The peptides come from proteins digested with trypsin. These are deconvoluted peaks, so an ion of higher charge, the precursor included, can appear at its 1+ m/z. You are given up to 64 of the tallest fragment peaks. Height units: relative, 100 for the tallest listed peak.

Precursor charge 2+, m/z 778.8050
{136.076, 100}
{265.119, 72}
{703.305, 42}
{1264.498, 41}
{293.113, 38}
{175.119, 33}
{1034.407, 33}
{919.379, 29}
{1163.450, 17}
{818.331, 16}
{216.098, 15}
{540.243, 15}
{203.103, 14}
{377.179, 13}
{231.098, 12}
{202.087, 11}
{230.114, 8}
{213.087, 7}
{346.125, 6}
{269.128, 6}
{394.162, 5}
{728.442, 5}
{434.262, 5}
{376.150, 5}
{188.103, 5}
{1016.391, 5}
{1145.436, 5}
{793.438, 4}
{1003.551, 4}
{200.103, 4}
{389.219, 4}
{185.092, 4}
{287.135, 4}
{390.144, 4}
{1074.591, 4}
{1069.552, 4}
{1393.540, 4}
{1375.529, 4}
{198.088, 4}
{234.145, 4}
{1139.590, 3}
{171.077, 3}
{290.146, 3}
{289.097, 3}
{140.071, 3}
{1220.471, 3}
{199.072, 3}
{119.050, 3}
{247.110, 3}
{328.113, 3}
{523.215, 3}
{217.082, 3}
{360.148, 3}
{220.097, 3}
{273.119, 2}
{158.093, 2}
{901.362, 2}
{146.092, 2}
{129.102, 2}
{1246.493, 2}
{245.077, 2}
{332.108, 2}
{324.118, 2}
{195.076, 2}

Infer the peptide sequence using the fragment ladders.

Precursor m/z 778.8050 at 2+ works out to 1555.595 Da neutral mass.

Start at 19.018 (water plus a proton) and follow the y series from the C-terminus:
y1 175.119: +156.101 = R
y2 290.146: +115.027 = D
y3 377.179: +87.033 = S
y4 540.243: +163.064 = Y
y5 703.305: +163.062 = Y
y6 818.331: +115.026 = D
y7 919.379: +101.048 = T
y8 1034.407: +115.028 = D
y9 1163.450: +129.043 = E
y10 1264.498: +101.048 = T
y11 1393.540: +129.042 = E
Spacing between the final y ion and MH+: 163.06 = Y

b ions, from the N-terminus, starting at a proton (1.007):
b2 293.113: +292.106 = a gap that may be E + Y (this step gives no order)
b3 394.162: +101.049 = T

The matching peptide is YETEDTDYYSDR; 1555.595 Da is its calculated mass.

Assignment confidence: near certain
Assigned peaks:
* 136.076 = imm Y
* 158.093 = y1-NH3
* 175.119 = y1
* 199.072 = int DT-H2O
* 203.103 = int ET-CO
* 213.087 = int ET-H2O
* 217.082 = int DT
* 231.098 = int ET
* 245.077 = int ED
* 265.119 = a2
* 273.119 = y2-NH3
* 290.146 = y2
* 293.113 = b2
* 328.113 = int TED-H2O
* 332.108 = int DTD
* 346.125 = int TED
* 360.148 = y3-NH3
* 376.150 = b3-H2O
* 377.179 = y3
* 394.162 = b3
* 523.215 = y4-NH3
* 540.243 = y4
* 703.305 = y5
* 818.331 = y6
* 901.362 = y7-H2O
* 919.379 = y7
* 1016.391 = y8-H2O
* 1034.407 = y8
* 1145.436 = y9-H2O
* 1163.450 = y9
* 1246.493 = y10-H2O
* 1264.498 = y10
* 1375.529 = y11-H2O
* 1393.540 = y11